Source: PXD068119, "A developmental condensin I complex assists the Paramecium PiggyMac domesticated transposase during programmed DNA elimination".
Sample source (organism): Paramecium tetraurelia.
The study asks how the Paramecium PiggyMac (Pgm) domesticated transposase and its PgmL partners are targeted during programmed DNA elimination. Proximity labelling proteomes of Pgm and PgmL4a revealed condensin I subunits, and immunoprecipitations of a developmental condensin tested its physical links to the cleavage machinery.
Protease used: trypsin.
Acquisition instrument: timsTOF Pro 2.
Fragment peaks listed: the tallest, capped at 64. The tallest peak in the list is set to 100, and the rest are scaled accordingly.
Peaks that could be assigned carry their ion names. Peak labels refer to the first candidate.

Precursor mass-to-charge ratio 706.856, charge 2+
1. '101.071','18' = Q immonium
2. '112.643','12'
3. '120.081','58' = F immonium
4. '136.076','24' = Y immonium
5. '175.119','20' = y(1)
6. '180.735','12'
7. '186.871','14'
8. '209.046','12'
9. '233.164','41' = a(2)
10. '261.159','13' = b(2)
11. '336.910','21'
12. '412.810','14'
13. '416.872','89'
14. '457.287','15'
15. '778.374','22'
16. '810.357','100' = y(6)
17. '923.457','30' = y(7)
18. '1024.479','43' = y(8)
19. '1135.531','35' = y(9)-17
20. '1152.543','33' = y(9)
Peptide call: IFQTLYDLEDR - very strong
PTMs: none
Elemental formula: C64H97N15O21
Calculated mass: 1411.6983 Da
Share of listed intensity explained: 66%
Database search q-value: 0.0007
Precursor neutral mass: 1411.697 Da